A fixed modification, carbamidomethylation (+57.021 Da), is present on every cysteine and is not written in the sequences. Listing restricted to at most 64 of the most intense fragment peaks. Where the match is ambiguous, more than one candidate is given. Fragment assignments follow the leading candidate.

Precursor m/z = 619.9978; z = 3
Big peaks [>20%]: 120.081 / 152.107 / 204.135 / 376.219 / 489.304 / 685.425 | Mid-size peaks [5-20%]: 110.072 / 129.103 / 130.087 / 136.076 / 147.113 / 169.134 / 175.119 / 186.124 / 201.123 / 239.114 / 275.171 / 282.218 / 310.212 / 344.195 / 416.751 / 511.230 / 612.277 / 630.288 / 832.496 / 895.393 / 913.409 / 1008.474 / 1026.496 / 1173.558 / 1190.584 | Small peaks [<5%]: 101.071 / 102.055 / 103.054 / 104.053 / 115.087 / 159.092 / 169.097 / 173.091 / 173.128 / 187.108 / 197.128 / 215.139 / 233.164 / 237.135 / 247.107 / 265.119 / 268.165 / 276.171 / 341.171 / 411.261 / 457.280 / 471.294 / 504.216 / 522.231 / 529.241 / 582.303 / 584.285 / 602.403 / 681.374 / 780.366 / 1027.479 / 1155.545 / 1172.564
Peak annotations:
y1 +K: 147.113
y2 +G: 204.135
y3 +A: 275.171
y4 +T: 376.219
y5 +L: 489.304
y6 +K(cr): 685.425
y7 +F: 832.496
y7^2: 416.751
b4: 529.241
b5 +T: 630.288
b8 +PAD: 913.409
b9 +L: 1026.496
b10 +F: 1173.558
y1-H2O: 129.103
y1-NH3: 130.087
y2-H2O: 186.124
y2-NH3: 187.108
y5-H2O: 471.294
b4-H2O: 511.230
b5-H2O: 612.277
b7-H2O: 780.366
b8-H2O: 895.393
b9-H2O: 1008.474
b10-H2O: 1155.545
a1: 102.055
PA internal: 169.097
TA internal: 173.091
LT-H2O internal: 197.128
LT internal: 215.139
VH internal: 237.135
HT internal: 239.114
K(cr)L-CO internal: 282.218
K(cr)L internal: 310.212
FK(cr) internal: 344.195
K(cr)LT internal: 411.261
LFK(cr) internal: 457.280
imm H: 110.072
imm F: 120.081
imm Y: 136.076
Candidate: EYVHTPADLFK(cr)LTAGK, probability 99%
PTMs: crotonylation on K11
Calculated mass: 1856.9673 Da
Precursor mass error: +2.3 ppm
Explained intensity: 68%
Bonds covered: 10 of 15
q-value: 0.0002
Taxon: Escherichia coli

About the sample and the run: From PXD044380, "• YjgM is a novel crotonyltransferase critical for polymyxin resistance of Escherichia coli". Taxon: Escherichia coli. Sample details: material: whole-cell protein; genotype: wild type; extract: crotonyl-lysine peptide enrichment. The digest was prepared with trypsin. Instrument: Q Exactive (fragmentation by HCD).